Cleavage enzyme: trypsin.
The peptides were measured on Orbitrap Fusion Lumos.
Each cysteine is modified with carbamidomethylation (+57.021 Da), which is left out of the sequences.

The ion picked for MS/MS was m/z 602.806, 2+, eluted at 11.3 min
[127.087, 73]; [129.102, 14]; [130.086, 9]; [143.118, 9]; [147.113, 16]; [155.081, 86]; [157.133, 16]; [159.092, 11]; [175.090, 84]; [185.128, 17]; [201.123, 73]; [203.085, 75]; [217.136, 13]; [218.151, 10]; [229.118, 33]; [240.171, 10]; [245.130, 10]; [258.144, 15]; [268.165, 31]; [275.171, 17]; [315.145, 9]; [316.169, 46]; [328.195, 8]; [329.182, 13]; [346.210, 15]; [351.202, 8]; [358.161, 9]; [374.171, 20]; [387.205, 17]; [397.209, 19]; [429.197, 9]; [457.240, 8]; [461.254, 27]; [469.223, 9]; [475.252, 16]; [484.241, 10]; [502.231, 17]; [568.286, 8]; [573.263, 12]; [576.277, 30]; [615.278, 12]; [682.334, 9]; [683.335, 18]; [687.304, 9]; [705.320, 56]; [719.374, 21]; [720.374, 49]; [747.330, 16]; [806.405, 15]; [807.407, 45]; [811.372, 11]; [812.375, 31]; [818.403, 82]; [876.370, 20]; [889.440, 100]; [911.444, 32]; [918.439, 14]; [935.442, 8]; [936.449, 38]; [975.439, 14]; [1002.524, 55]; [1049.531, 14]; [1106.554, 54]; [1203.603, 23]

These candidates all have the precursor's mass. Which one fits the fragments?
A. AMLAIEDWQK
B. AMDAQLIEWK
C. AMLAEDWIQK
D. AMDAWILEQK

The answer is AMLAIEDWQK, option A. Matches (b and y ions) = 11 for A, 3 for B, 8 for C and 4 for D.

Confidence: confident, 99%
Explained peaks: 889.44 is y7+; 175.09 is a2+; 818.40 is y6+; 203.09 is b2+; 705.32 is y5+; 1002.52 is y8+; 316.17 is b3+; 576.28 is y4+; 461.25 is y3+; 387.21 is b4+; 275.17 is y2+; 147.11 is y1+; 258.14 is y2-NH3+; 129.10 is y1-H2O+; 159.09 is immonium W; 687.30 is y5-H2O+; 358.16 is int. IED; 130.09 is y1-NH3+; 429.20 is int. AIED